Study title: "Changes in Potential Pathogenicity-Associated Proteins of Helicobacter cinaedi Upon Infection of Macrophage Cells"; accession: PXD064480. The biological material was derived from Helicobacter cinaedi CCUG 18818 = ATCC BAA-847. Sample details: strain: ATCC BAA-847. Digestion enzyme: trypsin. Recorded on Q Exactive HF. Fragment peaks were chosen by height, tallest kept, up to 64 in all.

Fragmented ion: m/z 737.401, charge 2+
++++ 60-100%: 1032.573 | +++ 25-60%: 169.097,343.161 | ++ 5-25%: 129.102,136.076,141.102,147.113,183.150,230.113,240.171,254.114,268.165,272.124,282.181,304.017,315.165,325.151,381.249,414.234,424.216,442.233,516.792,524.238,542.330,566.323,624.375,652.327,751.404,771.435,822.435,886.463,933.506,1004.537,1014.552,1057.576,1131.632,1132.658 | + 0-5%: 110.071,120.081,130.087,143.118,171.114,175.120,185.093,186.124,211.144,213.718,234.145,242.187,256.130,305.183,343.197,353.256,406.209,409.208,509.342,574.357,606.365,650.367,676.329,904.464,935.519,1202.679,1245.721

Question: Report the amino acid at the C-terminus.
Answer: Residue: lysine (K).

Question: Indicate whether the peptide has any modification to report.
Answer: No modifications to list.

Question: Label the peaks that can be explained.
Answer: y1 at 147.113, y3 at 409.208, y4 at 524.238, y5 at 652.327, y6 at 751.404, y7 at 822.435, y8 at 935.519, y9 at 1032.573, y9++ at 516.792, y10 at 1131.632, y10++ at 566.323, y11 at 1202.679, y12++ at 650.367, b3 at 272.124, b4 at 343.161, b5 at 442.233, y1-H2O at 129.102, y1-NH3 at 130.087, y9-H2O at 1014.552, b3-H2O at 254.114, b4-H2O at 325.151, b5-H2O at 424.216, a4 at 315.165, a5 at 414.234, internal PA-CO at 141.102, internal AV-CO at 143.118, internal PA at 169.097, internal AV at 171.114, internal PI-CO at 183.150, internal SP at 185.093, internal PI at 211.144, internal SPA at 256.130, internal PAV at 268.165, internal PIA at 282.181, internal AVPI at 381.249, internal PIAVK at 509.342, internal PIAVKD at 624.375, imm. F at 120.081

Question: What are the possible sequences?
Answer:
#1 SSPAVPIAVKDFDK (almost certain)
Likely interfering peptide: TQLKAPFDGVIASK, 2+, precursor 737.92. Ions: b2 at 230.113, y2 at 234.145, y3 at 305.183, b3 at 343.197, b5 at 542.330, y6 at 574.357, y9 at 933.506, y10 at 1004.537, y12 at 1245.721